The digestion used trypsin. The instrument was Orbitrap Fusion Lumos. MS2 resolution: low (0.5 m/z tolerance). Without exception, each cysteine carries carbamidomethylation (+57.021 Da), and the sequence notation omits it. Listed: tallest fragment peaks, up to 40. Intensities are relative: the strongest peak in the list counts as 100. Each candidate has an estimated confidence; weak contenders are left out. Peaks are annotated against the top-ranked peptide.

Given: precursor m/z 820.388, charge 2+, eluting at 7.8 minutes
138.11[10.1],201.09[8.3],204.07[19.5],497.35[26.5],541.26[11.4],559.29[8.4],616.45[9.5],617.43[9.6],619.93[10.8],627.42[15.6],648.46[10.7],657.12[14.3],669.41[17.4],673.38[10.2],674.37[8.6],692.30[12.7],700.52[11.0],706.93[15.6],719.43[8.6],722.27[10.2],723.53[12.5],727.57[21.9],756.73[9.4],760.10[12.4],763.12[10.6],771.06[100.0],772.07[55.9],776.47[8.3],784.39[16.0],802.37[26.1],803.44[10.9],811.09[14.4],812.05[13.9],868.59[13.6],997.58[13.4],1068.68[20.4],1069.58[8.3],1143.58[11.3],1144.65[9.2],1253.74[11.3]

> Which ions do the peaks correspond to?
497.35 y5, 669.41 y7 +GD, 868.59 y9 +AK, 997.58 y10 +E, 1068.68 y11 +A, 1253.74 y13 +GQ, 627.42 y13^2, 727.57 y15^2 +AE, 1143.58 b12, 1069.58 y11 iso1, 1144.65 b12 iso1

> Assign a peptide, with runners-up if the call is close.
GEAEGQAEAKGDAPGPR
Estimated probability: 99%
Close rivals: none

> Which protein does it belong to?
Cell growth regulator with EF hand domain protein 1 (CGREF1, Q99674), residues 223 to 239.

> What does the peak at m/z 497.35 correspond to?
m/z 497.35 corresponds to y5, i.e. the last 5 residues (APGPR), charge 1+.

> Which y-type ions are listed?
y5, y7, y9, y10, y11, y13 and y15.